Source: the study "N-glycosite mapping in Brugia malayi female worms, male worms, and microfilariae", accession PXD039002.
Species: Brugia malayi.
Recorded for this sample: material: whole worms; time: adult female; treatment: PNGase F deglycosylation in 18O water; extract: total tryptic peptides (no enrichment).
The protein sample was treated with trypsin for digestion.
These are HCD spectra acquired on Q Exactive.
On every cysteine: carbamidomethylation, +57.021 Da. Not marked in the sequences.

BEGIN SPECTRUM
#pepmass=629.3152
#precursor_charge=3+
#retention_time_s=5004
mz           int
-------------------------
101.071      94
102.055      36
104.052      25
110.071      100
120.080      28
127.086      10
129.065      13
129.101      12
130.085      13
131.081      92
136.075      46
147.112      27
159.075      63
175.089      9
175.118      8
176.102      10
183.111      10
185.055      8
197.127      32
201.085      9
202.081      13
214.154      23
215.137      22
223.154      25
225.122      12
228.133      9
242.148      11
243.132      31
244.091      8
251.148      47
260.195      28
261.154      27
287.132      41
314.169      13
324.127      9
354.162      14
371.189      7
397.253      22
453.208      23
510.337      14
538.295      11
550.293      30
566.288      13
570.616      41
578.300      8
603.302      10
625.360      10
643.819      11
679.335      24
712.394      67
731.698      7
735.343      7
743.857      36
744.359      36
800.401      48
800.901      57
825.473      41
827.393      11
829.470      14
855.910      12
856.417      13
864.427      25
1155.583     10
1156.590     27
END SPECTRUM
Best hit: SAQLEAMSNELSDLHIK (99%)
Modified residues: none
Precursor mass error: -0.7 ppm
Matched intensity: 76%
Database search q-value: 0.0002
Precursor neutral mass: 1884.924 Da
Residues the ladder does not order: S1-A2, S8-E10
Fragment matches:
- immonium Q, 101.071
- immonium E, 102.055
- immonium M, 104.052
- immonium H, 110.071
- y1-H2O+, 129.101
- y1-NH3+, 130.085
- a2+, 131.081
- y1+, 147.112
- b2+, 159.075
- int(EA), 201.085
- int(SN), 202.081
- int(QL-CO), 214.154
- int(LE-CO), 215.137
- int(LH-CO), 223.154
- int(LE-H2O), 225.122
- int(QL), 242.148
- int(LE), 243.132
- int(NE), 244.091
- int(LH), 251.148
- y2+, 260.195
- b3+, 287.132
- int(LEA), 314.169
- int(QLE), 371.189
- y3+, 397.253
- int(SDLH), 453.208
- y4+, 510.337
- y10++, 578.300
- y5+, 625.360
- y11++, 643.819
- y12++, 679.335
- y6+, 712.394
- y13-NH3++, 735.343
- y13++, 743.857
- y13++ M+1, 744.359
- y14++, 800.401
- y14++ M+1, 800.901
- y7+, 825.473
- y15-NH3++, 855.910
- y15-NH3++ M+1, 856.417
- y15++, 864.427
- y10+, 1155.583